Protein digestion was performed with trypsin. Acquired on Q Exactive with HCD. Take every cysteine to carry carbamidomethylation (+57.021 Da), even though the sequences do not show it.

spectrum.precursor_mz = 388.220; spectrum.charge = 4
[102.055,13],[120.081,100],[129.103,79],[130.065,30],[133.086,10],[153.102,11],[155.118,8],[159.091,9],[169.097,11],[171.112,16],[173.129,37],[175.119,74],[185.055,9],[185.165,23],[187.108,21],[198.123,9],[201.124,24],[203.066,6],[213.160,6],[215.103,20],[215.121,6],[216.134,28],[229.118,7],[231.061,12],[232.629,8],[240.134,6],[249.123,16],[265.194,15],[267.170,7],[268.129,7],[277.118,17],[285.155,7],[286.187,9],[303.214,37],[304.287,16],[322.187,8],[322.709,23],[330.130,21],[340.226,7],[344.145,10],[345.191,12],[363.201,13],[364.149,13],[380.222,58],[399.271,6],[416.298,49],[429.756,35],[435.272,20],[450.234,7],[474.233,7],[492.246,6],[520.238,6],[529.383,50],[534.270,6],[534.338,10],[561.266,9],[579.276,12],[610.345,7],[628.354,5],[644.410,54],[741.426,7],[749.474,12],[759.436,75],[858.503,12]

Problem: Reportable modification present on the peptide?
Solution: No, nothing to report.

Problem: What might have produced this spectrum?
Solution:
1. SKFESLVDDLIKR 0.98

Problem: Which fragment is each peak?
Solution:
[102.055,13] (E immonium),[120.081,100] (F immonium),[129.103,79] (n/a),[130.065,30] (n/a),[133.086,10] (n/a),[153.102,11] (n/a),[155.118,8] (n/a),[159.091,9] (n/a),[169.097,11] (n/a),[171.112,16] (n/a),[173.129,37] (internal SL-CO),[175.119,74] (y1),[185.055,9] (n/a),[185.165,23] (internal LV-CO),[187.108,21] (internal VD-CO),[198.123,9] (b2-H2O),[201.124,24] (internal SL),[203.066,6] (internal DD-CO),[213.160,6] (internal LV),[215.103,20] (internal VD),[215.121,6] (n/a),[216.134,28] (b2),[229.118,7] (internal DL),[231.061,12] (internal DD),[232.629,8] (n/a),[240.134,6] (n/a),[249.123,16] (internal FE-CO),[265.194,15] (y4++),[267.170,7] (n/a),[268.129,7] (n/a),[277.118,17] (internal FE),[285.155,7] (n/a),[286.187,9] (y2-NH3),[303.214,37] (y2),[304.287,16] (n/a),[322.187,8] (n/a),[322.709,23] (y5++),[330.130,21] (internal VDD),[340.226,7] (n/a),[344.145,10] (internal DDL),[345.191,12] (b3-H2O),[363.201,13] (b3),[364.149,13] (internal FES),[380.222,58] (y6++),[399.271,6] (y3-NH3),[416.298,49] (y3),[429.756,35] (y7++),[435.272,20] (n/a),[450.234,7] (n/a),[474.233,7] (b4-H2O),[492.246,6] (b4),[520.238,6] (n/a),[529.383,50] (y4),[534.270,6] (n/a),[534.338,10] (n/a),[561.266,9] (b5-H2O),[579.276,12] (b5),[610.345,7] (n/a),[628.354,5] (n/a),[644.410,54] (y5),[741.426,7] (y6-H2O),[749.474,12] (n/a),[759.436,75] (y6),[858.503,12] (y7)

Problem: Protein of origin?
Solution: Uncharacterized protein (BOX15_Mlig008834g2, A0A267DLM2), residues 333 to 345 (not unique: other genes encoding it, 2).

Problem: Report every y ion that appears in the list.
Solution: y1, y2, y3, y4, y5, y6 and y7.

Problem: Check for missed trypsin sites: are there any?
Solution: 2 (after K2 and K12).

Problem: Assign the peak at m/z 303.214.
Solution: That's y2 at m/z 303.214, in other words the last 2 residues (KR), charge 1+.